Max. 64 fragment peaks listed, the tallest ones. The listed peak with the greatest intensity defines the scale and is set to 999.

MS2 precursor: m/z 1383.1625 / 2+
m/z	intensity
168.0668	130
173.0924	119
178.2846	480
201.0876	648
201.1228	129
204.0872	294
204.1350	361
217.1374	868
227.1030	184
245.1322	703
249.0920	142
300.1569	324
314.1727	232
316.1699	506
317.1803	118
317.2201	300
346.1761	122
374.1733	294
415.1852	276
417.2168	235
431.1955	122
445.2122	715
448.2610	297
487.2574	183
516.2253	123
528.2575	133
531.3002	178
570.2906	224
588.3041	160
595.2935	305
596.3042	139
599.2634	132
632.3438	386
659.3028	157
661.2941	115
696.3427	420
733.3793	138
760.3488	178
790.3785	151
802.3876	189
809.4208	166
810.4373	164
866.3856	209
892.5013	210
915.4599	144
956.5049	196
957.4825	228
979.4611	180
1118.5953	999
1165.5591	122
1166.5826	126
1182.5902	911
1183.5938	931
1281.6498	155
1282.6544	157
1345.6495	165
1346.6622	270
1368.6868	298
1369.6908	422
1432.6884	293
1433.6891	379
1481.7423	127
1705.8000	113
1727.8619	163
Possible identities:
#1 MIAEVDTTNSGTISYPEFLTM(+15.99)MLGK	0.95
Chemical formula: C120H193N27O41S3
Precursor mass error: +3.4 ppm
Bonds covered: 15 of 24
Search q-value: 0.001
Residues whose order the peaks leave open: M1-I2, V5-D6, T8-I13, P16-E17, G24-K25
Annotated peaks: y2 = 204.1350 | a2 = 217.1374 | b2 = 245.1322 | internal AEV = 300.1569 | internal IAE = 314.1727 | b3 = 316.1699 | y3 = 317.2201 | internal PEF = 374.1733 | internal AEVD = 415.1852 | a4 = 417.2168 | b4 = 445.2122 | y4 = 448.2610 | internal PEFL = 487.2574 | y5-CH4SO = 531.3002 | internal PEFLT = 588.3041 | y5 = 595.2935 | y6-CH4SO = 632.3438 | b6 = 659.3028 | y6 = 696.3427 | b7 = 760.3488 | y7 = 809.4208 | y8-CH4SO = 892.5013 | y8 = 956.5049 | y10-CH4SO = 1118.5953 | y10-NH3 = 1165.5591 | y10 = 1182.5902 | y10 iso1 = 1183.5938 | y11-CH4SO = 1281.6498 | y11-CH4SO iso1 = 1282.6544 | y11 = 1345.6495 | y11 iso1 = 1346.6622 | y12-CH4SO = 1368.6868 | y12-CH4SO iso1 = 1369.6908 | y12 = 1432.6884 | y12 iso1 = 1433.6891

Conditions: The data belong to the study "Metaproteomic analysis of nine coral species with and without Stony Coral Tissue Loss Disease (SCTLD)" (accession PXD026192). The sample: organism: Pseudodiploria strigosa; material: coral nubbin (tissue with skeleton). Cleavage enzyme: trypsin. Data were collected on Orbitrap Fusion Lumos.